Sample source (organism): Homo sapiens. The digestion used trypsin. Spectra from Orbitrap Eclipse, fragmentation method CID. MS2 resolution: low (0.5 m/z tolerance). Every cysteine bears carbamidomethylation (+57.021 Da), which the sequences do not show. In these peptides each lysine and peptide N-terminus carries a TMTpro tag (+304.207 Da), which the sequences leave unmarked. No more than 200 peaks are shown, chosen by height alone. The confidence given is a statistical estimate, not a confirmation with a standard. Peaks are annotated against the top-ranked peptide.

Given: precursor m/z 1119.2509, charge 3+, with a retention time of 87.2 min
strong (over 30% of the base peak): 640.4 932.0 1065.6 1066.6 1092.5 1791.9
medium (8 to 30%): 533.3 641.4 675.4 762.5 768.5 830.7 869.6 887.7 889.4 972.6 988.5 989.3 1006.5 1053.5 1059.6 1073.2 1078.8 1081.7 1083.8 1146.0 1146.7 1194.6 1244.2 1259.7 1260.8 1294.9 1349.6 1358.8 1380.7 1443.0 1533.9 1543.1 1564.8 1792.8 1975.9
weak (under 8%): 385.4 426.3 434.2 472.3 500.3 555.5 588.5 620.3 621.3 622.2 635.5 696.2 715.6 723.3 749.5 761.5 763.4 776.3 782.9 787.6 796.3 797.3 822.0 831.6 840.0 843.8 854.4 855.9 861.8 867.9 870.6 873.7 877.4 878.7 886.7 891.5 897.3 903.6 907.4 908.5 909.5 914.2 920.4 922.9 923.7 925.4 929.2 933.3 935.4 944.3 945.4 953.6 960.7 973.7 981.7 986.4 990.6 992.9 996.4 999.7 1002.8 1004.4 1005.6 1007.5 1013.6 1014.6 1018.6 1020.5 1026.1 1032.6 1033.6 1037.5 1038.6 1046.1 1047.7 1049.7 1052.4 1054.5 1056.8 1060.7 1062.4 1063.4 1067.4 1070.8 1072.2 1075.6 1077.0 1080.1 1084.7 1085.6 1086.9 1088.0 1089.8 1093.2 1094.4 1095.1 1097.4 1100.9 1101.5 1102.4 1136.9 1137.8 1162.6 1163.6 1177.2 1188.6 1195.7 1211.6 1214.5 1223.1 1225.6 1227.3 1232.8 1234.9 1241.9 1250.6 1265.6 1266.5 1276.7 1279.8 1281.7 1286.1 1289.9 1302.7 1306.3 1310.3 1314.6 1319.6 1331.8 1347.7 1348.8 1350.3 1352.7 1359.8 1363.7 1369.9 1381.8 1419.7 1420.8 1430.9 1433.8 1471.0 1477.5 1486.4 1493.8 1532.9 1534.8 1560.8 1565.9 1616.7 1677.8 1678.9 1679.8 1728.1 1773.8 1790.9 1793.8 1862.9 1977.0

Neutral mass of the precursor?
By the relation M = (m/z − 1.00728) × 3, M is 3354.731 Da.

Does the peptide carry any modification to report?
Negative.

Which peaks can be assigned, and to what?
385.4 = y3, 472.3 = y4, 533.3 = y10(2+), 640.4 = y6, 641.4 = y6 isotope, 675.4 = b3, 762.5 = b4, 763.4 = b4 isotope, 768.5 = y7, 869.6 = y8, 870.6 = y8 isotope, 887.7 = b14-18(2+), 932.0 = b15(2+), 972.6 = b6, 973.7 = b6 isotope, 988.5 = b16(2+), 1059.6 = b7, 1060.7 = b7 isotope, 1065.6 = y10, 1066.6 = y10 isotope, 1081.7 = b18(2+), 1146.0 = b19(2+), 1146.7 = b8, 1194.6 = y11 or b20(2+), 1244.2 = b21(2+), 1259.7 = b9, 1260.8 = b9 isotope, 1265.6 = y12, 1266.5 = y12 isotope, 1294.9 = b22(2+), 1349.6 = b23-18(2+), 1358.8 = b23(2+), 1380.7 = y13, 1381.8 = y13 isotope, 1419.7 = b10, 1420.8 = b10 isotope, 1443.0 = b25(2+), 1493.8 = y14, 1533.9 = b27-18(2+), 1543.1 = b27(2+), 1564.8 = y15, 1565.9 = y15 isotope, 1678.9 = b13, 1679.8 = b13 isotope, 1791.9 = b14, 1792.8 = b14 isotope, 1862.9 = b15, 1975.9 = b16, 1977.0 = b16 isotope

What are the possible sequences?
EIQSPLSSICDGSIALDAEPVTQPASLPR
Probability correct: 99%

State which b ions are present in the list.
b3, b4, b6, b7, b8, b9, b10, b13, b14, b15, b16, b18, b19, b21, b22, b23, b25 and b27.

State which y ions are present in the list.
y3, y4, y6, y7, y8, y10, y12, y13, y14 and y15.